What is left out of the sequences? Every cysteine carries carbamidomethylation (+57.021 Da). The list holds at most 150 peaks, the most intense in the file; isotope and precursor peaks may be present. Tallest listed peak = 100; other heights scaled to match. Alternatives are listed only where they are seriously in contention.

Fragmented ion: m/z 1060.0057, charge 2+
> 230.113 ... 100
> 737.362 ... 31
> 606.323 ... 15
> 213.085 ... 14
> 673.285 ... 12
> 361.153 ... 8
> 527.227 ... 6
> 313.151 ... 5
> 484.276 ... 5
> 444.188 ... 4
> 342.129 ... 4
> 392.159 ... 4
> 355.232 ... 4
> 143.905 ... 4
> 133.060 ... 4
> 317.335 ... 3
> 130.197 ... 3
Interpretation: LLQETELVEPLT[Phospho]PSGAMPN (confidence 80%) / LLQET[Phospho]ELVEPLTPSGAMPN (confidence 5%)
The peaks do not settle the modification site.
From protein: Receptor tyrosine-protein kinase erbB-2 (ERBB2, P04626); Organism: Homo sapiens
Interpreted peaks (first sequence):
- y_1, 133.060
- y_2-NH3, 213.085
- y_2, 230.113
- int(PSGA), 313.151
- b_3, 355.232
- y_3, 361.153
- int(PLT[Phospho]), 392.159
- int(PSGAM), 444.188
- b_4, 484.276
- y_7, 673.285

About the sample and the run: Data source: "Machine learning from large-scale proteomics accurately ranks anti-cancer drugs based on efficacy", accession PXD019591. This one is from Homo sapiens. The sample: material: cancer cell line. Digestion protease: trypsin. Measured on Q Exactive Plus.